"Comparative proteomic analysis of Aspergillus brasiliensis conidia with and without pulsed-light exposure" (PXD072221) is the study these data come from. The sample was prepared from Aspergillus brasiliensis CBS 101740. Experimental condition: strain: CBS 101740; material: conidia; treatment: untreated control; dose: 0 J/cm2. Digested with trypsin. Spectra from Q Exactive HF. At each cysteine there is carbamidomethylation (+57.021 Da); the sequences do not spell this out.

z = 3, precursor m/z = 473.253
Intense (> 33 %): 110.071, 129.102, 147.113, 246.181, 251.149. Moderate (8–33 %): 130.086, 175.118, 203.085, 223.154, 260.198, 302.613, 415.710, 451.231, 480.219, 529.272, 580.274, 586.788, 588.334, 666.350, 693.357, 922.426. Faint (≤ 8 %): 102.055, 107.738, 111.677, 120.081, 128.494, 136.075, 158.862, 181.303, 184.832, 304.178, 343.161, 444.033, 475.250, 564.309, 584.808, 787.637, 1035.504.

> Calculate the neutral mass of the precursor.
1416.737 Da, obtained as 3 × (m/z − 1.00728).

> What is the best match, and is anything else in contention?
HLAEIEHLNDVK
Assignment confidence: 0.99

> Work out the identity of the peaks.
110.071 immonium H, 129.102 y1-H2O, 147.113 y1, 246.181 y2, 251.149 b2, 130.086 y1-NH3, 223.154 a2, 415.710 b7++, 586.788 b10++, 693.357 b6, 451.231 b4, 480.219 int HLND, 588.334 y5, 529.272 b9++, 102.055 immonium E, 343.161 int LND, 564.309 b5, 304.178 b3-H2O, 475.250 y4

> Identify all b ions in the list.
b2, b4, b5, b6, b7, b9 and b10.

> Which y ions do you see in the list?
y1, y2, y4 and y5.

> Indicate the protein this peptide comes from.
Oleate hydratase (ASPBRDRAFT_133809, A0A1L9U9A2), residues 201 to 212.

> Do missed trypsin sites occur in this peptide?
No, none.